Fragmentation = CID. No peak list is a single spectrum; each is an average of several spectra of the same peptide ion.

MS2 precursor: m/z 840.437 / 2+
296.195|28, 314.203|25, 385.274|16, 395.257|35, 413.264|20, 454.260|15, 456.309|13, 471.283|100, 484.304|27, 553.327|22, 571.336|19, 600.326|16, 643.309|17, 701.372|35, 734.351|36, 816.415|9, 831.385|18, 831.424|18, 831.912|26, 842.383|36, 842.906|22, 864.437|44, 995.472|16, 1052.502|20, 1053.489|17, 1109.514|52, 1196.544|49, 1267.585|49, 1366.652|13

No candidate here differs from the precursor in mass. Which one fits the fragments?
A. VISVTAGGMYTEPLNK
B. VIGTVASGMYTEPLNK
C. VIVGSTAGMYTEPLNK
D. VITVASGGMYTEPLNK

Answer D: VITVASGGMYTEPLNK.

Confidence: 99%
Assigned peaks:
471.28: y4
600.33: y5
701.37: y6
864.44: y7
995.47: y8
1052.50: y9
1109.51: y10
1196.54: y11
1267.59: y12
1366.65: y13
734.35: y14++
314.20: b3
413.26: b4
484.30: b5
571.34: b6
816.42: b9
454.26: y4-NH3
296.20: b3-H2O
395.26: b4-H2O
553.33: b6-H2O
385.27: a4
456.31: a5
831.42: parent-H2O++
831.91: parent-NH3++
1053.49: y9 M+1